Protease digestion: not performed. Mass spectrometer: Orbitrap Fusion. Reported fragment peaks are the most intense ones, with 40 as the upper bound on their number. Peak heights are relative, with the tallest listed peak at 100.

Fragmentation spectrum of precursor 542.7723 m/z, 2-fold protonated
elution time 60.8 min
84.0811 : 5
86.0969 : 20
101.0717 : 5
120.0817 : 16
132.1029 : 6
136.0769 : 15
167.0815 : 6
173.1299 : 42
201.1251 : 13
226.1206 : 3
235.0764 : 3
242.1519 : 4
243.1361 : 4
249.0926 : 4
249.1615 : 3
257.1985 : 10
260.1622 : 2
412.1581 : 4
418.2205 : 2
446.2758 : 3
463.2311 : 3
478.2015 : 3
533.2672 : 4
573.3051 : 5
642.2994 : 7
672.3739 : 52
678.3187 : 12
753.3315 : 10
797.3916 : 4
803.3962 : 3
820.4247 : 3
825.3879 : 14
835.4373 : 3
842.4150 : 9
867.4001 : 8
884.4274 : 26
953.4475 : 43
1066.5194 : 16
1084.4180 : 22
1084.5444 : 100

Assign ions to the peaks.
132.1029 [y1] | 260.1622 [y2] | 884.4274 [y7] | 201.1251 [b2] | 678.3187 [b6] | 825.3879 [b7] | 953.4475 [b8] | 242.1519 [y2-H2O] | 243.1361 [y2-NH3] | 820.4247 [y7-CH4SO] | 867.4001 [y7-NH3] | 173.1299 [a2] | 797.3916 [a7] | 1084.5444 [p] | 235.0764 [internal-SM(ox)] | 478.2015 [internal-DKSM(ox)] | 84.0811 [immonium K-NH3] | 86.0969 [immonium L/I] | 101.0717 [immonium Q] | 120.0817 [immonium F]

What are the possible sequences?
SLDKSM(ox)FQL
Confidence in the match: 99%
Alternatives: nothing close

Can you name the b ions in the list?
b2, b6, b7 and b8.

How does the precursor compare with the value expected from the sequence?
m/z (calc) = 542.7708; error = +2.8 ppm.